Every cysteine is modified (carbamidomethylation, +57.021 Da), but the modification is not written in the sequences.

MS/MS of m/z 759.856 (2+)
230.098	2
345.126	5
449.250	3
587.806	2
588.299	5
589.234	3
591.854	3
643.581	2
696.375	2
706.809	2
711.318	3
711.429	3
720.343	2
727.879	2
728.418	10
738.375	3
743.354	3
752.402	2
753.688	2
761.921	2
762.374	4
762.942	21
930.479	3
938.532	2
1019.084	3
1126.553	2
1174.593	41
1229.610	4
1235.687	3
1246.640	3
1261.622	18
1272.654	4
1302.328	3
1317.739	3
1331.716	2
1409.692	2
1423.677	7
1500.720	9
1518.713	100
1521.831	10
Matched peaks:
y5 728.42
y7 +SD 930.48
y9 +PF 1174.59
y9²⁺ 587.81
y10 +S 1261.62
y11²⁺ +C 711.32
b3 +PCS 345.13
b5 +PF 589.23
y3-NH3 449.25
a2 230.10
parent 1518.71
What it could be: {"PCSPFSDYVYKR": "70%"}

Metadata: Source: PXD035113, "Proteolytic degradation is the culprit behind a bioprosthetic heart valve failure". The sample was sourced from Homo sapiens. Proteins were cut into peptides with trypsin. Spectra from maXis.